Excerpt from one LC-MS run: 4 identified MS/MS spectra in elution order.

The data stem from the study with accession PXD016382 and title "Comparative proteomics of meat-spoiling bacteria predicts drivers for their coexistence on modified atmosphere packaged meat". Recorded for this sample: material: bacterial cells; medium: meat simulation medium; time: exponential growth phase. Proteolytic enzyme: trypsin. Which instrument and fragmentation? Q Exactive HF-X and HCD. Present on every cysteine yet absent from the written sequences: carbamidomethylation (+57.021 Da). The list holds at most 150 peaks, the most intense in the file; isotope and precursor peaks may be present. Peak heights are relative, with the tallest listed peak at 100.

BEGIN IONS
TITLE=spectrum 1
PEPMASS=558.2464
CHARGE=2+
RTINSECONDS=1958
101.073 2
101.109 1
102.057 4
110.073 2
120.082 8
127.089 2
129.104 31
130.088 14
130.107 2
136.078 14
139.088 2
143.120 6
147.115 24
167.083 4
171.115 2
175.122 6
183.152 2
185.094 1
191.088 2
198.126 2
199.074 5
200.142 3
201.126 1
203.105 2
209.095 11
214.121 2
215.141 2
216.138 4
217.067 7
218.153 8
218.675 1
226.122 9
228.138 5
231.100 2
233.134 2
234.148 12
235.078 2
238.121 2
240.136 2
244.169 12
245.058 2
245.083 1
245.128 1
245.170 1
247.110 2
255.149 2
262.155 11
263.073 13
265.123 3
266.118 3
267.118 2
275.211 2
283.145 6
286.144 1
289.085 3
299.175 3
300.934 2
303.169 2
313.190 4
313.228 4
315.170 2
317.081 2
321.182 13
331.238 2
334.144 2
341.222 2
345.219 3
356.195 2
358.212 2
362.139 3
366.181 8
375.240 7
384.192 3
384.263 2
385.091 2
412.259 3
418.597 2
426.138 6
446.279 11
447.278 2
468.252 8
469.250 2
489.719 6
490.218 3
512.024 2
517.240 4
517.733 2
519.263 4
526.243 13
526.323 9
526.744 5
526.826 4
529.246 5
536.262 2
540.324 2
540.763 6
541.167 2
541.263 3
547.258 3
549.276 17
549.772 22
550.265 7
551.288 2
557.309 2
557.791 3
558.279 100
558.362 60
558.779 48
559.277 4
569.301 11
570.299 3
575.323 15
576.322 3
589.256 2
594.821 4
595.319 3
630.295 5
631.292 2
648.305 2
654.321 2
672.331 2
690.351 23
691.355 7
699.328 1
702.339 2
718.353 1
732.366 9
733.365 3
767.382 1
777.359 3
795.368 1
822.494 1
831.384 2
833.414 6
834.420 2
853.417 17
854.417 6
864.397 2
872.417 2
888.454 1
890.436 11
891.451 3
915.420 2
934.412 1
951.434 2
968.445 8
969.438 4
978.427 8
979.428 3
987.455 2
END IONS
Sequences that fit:
* M[+15.9949]DYDEAISR (prob. 0.99)
Theoretical neutral mass: 1114.4601 Da; Bonds covered: 8 of 8
Peak assignments:
102.057 → immonium E
136.078 → immonium Y
175.122 → y1
199.074 → b2-CH4SO
235.078 → a2
245.128 → y2-NH3
262.155 → y2
263.073 → b2
358.212 → y3-NH3
362.139 → b3-CH4SO
375.240 → y3
426.138 → b3
446.279 → y4
447.278 → y4 13C
526.243 → parent-CH4SO^2+
526.744 → parent-CH4SO^2+ 13C
541.167 → b4
575.323 → y5
576.322 → y5 13C
690.351 → y6
691.355 → y6 13C
853.417 → y7
854.417 → y7 13C
968.445 → y8
Likely co-fragmented peptide: GLGAGSNPDIGR [z=2] - b2 171.115, b3 228.138, b4 299.175, b5 356.195, y5 557.309

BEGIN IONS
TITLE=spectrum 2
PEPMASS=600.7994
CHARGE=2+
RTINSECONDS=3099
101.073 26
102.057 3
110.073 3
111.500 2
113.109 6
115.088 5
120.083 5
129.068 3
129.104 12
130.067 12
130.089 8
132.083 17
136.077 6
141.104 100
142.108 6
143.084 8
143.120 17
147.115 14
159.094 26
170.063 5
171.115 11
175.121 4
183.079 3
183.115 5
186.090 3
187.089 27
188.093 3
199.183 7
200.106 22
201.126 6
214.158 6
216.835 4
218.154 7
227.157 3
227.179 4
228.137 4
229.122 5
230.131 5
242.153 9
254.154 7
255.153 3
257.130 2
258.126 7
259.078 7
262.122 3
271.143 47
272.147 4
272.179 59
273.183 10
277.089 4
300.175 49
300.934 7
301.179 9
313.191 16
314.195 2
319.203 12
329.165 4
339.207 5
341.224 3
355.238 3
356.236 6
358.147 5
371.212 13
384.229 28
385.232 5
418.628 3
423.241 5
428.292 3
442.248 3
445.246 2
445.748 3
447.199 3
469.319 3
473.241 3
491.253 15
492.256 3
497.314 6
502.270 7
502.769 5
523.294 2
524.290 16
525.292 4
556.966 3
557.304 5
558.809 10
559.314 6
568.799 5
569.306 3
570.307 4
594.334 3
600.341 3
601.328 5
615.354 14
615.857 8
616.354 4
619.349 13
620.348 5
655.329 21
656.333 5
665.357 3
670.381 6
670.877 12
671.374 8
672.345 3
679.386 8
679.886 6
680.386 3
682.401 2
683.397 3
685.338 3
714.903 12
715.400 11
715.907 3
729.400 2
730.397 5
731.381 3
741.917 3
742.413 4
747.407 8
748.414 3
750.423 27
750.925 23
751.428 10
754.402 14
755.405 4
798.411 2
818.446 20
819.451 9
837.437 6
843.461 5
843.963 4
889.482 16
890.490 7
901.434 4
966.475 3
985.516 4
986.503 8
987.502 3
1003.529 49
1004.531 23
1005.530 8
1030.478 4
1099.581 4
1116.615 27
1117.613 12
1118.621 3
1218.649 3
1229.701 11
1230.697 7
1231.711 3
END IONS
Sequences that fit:
* GLEM[+15.9949]VMTTFR (prob. 0.90)
Theoretical neutral mass: 1199.5679 Da; Bonds covered: 7 of 9
Peak assignments:
102.057 → immonium E
120.083 → immonium F
143.120 → a2
171.115 → b2
175.121 → y1
423.241 → y3
447.199 → b4
524.290 → y4
525.292 → y4 13C
568.799 → parent-CH4SO^2+
655.329 → y5
656.333 → y5 13C
754.402 → y6
755.405 → y6 13C
837.437 → y7-CH4SO
901.434 → y7
1030.478 → y8
Likely co-fragmented peptide: LWAAQLINAAQKGDTAK [z=3] - y1 147.115, y2 218.154, b2 300.175, y3 319.203, b3 371.212, b4 442.248, y5 491.253, y6 619.349, b6 683.397, y7 747.407, y8 818.446, y9 889.482, y10 1003.529, y11 1116.615, y12 1229.701

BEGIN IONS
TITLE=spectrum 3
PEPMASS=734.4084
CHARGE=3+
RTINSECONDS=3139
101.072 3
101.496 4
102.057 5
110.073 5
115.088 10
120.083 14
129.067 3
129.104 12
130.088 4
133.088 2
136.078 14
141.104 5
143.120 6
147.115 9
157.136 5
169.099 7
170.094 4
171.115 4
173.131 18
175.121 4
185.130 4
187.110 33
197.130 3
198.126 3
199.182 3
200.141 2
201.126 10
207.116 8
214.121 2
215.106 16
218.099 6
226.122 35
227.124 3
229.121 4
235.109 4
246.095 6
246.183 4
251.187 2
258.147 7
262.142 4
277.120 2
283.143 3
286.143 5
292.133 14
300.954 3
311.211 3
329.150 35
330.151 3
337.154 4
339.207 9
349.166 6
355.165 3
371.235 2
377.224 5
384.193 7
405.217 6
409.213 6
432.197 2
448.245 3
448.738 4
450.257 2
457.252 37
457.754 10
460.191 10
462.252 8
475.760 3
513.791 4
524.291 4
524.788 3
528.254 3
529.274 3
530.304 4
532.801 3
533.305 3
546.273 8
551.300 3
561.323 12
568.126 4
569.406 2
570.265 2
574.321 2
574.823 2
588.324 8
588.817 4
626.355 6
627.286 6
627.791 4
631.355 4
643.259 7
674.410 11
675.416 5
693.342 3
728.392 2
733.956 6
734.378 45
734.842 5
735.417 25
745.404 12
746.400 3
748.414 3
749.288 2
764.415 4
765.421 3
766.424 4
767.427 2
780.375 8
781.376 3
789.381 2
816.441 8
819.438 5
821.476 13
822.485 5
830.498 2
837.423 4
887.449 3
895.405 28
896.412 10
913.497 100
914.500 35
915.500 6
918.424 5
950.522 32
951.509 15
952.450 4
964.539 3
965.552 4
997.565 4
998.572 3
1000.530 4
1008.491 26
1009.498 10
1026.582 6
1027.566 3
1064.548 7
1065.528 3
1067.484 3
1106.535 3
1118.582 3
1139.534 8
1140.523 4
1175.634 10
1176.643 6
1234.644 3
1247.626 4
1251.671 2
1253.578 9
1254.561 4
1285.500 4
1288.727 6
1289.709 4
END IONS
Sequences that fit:
* PNHIVLFEPQIPANTGNIAR (prob. 0.99)
Theoretical neutral mass: 2200.1753 Da; Bonds covered: 13 of 19
Peak assignments:
101.072 → immonium Q
102.057 → immonium E
110.073 → immonium H
120.083 → immonium F
175.121 → y1
283.143 → PAN internal
337.154 → EPQ-H2O internal
339.207 → PQI internal
349.166 → b3
355.165 → EPQ internal
384.193 → PANT internal
448.245 → y9-H2O^2+
448.738 → y9-NH3^2+
457.252 → y9^2+
457.754 → y9^2+ 13C
462.252 → b4
475.760 → b8^2+
513.791 → y10^2+
524.291 → b9^2+
524.788 → b9^2+ 13C
561.323 → b5
588.324 → b10^2+
626.355 → y12^2+
631.355 → y6
674.410 → b6
675.416 → b6 13C
745.404 → y7
764.415 → y14^2+
816.441 → y8
821.476 → b7
822.485 → b7 13C
913.497 → y9
914.500 → y9 13C
915.500 → y9 13C2
950.522 → b8
1026.582 → y10
1175.634 → b10
1176.643 → b10 13C
1288.727 → b11
Likely co-fragmented peptide: DVNMIDSFHFDK [z=2] - y1 147.115, b2 215.106, y2 262.142, b3 329.150, y3 409.213, b4 460.191, y4 546.273, y5 693.342, y6 780.375, y7 895.405, y8 1008.491, y9 1139.534, y10 1253.578

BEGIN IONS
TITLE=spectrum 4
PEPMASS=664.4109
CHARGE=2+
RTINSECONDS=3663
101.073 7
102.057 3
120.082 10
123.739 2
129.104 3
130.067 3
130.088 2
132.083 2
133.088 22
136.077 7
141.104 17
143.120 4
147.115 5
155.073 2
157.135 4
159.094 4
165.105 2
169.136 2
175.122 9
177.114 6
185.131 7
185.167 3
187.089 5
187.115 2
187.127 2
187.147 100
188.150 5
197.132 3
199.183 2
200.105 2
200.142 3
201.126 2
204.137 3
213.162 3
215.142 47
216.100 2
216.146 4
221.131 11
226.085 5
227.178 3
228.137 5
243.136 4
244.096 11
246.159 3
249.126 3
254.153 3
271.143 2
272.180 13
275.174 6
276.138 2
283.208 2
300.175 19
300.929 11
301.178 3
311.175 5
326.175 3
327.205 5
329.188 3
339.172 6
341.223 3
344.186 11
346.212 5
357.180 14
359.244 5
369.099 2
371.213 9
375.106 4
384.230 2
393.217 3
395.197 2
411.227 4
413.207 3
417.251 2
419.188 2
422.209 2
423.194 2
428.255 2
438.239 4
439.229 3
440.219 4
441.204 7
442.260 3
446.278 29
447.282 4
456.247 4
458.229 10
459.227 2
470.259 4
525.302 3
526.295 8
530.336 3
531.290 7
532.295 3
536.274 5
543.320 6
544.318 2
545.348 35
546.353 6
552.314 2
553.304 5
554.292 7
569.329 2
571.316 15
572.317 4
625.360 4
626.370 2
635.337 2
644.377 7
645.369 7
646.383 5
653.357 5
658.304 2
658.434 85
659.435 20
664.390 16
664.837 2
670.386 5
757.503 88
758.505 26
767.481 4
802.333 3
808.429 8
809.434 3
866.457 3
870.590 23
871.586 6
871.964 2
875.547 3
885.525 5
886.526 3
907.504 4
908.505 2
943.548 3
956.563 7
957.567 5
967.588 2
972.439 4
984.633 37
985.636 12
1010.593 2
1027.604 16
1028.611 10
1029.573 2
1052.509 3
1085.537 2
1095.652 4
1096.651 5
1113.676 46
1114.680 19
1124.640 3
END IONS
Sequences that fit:
* TLENLVLVSLAR (prob. 0.99)
Theoretical neutral mass: 1326.7871 Da; Bonds covered: 10 of 11
Peak assignments:
102.057 → immonium E
157.135 → LA-CO internal
175.122 → y1
185.131 → LA internal
185.167 → LV-CO internal
187.147 → a2
188.150 → a2 13C
197.132 → b2-H2O
200.142 → NL-CO internal
201.126 → SL internal
213.162 → LV internal
215.142 → b2
216.100 → EN-CO internal
216.146 → b2 13C
226.085 → EN-H2O internal
228.137 → NL internal
243.136 → LE internal
244.096 → EN internal
246.159 → y2
326.175 → b3-H2O
327.205 → NLV internal
339.172 → LEN-H2O internal
344.186 → b3
357.180 → LEN internal
359.244 → y3
440.219 → b4-H2O
441.204 → b4-NH3
446.278 → y4
447.282 → y4 13C
458.229 → b4
543.320 → a5
545.348 → y5
546.353 → y5 13C
553.304 → b5-H2O
554.292 → b5-NH3
571.316 → b5
572.317 → b5 13C
653.357 → b6-NH3
658.434 → y6
659.435 → y6 13C
670.386 → b6
757.503 → y7
758.505 → y7 13C
870.590 → y8
871.586 → y8 13C
984.633 → y9
985.636 → y9 13C
1096.651 → y10-NH3
1113.676 → y10
1114.680 → y10 13C